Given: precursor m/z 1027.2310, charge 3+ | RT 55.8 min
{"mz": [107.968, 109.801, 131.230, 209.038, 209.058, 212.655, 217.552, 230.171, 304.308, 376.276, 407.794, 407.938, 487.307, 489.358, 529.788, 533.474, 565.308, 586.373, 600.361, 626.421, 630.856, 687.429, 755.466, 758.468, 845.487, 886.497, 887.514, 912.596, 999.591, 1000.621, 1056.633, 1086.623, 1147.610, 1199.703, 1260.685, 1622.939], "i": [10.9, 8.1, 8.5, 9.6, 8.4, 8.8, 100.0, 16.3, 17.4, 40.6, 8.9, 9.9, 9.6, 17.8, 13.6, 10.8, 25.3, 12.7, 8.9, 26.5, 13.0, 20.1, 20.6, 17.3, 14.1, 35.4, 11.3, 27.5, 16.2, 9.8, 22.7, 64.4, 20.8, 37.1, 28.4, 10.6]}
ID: [+229.1629]-ASVVTASSGSALQYDTLISLMEHLK[+229.1629] 99%
Mods: a TMT 6/10/11-plex tag on the N-terminus and a TMT 6/10/11-plex tag on K25; Elemental formula: C130[13C]8H229N31[15N]2O43S; Monoisotopic mass: 3078.6677 Da; Precursor mass error: +1.1 ppm; Intensity explained: 55%; Cleavages seen: 15 of 24; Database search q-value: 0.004; Protein's organism: Rattus norvegicus; Measured neutral mass: 3078.671 Da
Labelled peaks: 230.171 intact tag | 376.276 y(1) | 487.307 b(3) | 489.358 y(2) | 586.373 b(4) | 600.361 y(8)²⁺ | 626.421 y(3) | 687.429 b(5) | 755.466 y(4) | 758.468 b(6) | 845.487 b(7) | 886.497 y(5) | 999.591 y(6) | 1086.623 y(7) | 1147.610 b(11) | 1199.703 y(8) | 1260.685 b(12)

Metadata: This sample is of Rattus norvegicus origin. Experimental condition: material: adenohypophysis; multiplexed conditions: negative control and GnRH (gonadorelin) treated. The digestion used trypsin. MS/MS on Q Exactive HF, fragmentation by HCD.